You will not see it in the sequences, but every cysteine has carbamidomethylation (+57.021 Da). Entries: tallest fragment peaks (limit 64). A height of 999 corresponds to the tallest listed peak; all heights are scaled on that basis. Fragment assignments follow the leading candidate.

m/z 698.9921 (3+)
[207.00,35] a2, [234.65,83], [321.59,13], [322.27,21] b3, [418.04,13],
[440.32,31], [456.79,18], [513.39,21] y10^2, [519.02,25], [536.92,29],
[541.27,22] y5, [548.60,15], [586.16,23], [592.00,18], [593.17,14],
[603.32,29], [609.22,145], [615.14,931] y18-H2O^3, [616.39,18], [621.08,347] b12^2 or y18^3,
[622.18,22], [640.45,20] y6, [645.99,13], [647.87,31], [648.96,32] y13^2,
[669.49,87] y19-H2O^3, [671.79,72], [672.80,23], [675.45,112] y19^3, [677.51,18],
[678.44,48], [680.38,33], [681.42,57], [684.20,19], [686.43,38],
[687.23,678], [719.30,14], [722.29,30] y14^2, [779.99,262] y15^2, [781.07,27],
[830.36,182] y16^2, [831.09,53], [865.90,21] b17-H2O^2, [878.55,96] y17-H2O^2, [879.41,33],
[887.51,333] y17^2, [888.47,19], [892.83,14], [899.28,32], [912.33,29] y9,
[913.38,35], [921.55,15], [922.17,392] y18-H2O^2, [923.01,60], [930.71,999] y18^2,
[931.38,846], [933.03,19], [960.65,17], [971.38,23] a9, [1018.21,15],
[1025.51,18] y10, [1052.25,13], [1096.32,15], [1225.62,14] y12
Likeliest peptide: AYSNTDM[Oxidation]AEAIGQSVGHTAR (confidence 0.99)
Modified residues: oxidation on M7 | Chemical formula: C85H135N27O33S | Calculated monoisotopic mass: 2093.9436 Da | Taxon: Trichococcus patagoniensis | Precursor neutral mass: 2093.954 Da

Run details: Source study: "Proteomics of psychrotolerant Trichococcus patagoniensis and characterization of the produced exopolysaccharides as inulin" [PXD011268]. Sampled organism(s): Trichococcus patagoniensis. Recorded for this sample: strain: DSM 18806T; material: cells; treatment: growth at 0 °C; extract: French press lysate, in-gel tryptic digest; fraction: gel slice b. Enzyme used for proteolysis: trypsin. Tandem mass spectra were obtained on LTQ Orbitrap by means of CID fragmentation. Fragment tolerance: 0.5 m/z.